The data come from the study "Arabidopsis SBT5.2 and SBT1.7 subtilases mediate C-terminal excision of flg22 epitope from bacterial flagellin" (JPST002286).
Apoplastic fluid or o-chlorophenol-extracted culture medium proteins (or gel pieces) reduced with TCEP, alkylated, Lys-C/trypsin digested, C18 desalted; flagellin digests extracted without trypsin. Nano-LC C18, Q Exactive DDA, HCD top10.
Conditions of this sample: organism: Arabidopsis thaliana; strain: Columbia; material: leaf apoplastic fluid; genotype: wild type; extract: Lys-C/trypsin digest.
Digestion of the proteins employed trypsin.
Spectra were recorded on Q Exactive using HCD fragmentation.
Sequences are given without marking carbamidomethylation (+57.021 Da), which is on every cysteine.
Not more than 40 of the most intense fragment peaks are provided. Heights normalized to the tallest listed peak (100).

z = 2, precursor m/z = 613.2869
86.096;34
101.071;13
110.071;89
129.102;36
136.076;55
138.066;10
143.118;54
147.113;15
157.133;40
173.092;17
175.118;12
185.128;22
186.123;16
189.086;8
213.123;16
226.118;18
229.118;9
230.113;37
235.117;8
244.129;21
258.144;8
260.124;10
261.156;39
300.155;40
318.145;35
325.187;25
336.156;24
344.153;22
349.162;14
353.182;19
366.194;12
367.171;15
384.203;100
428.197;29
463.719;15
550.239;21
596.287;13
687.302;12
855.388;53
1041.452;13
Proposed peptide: AIDAPAHGTCGR
Probability correct: 90%
Other contenders: none in contention
Mods: only the fixed ones; Intensity explained: 42%; Backbone bonds with an ion: 6 of 11; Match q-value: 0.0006; Residues whose order the peaks leave open: A1-I2, P5-A6, G8-G11
Fragment annotation: 175.118 = y1; 550.239 = y5; 687.302 = y6; 344.153 = y6++; 855.388 = y8; 428.197 = y8++; 463.719 = y9++; 1041.452 = y10; 185.128 = b2; 300.155 = b3; 353.182 = b4-H2O; 157.133 = a2; 229.118 = int. ID; 367.171 = int. AHGT; 86.096 = imm(L/I); 110.071 = imm(H)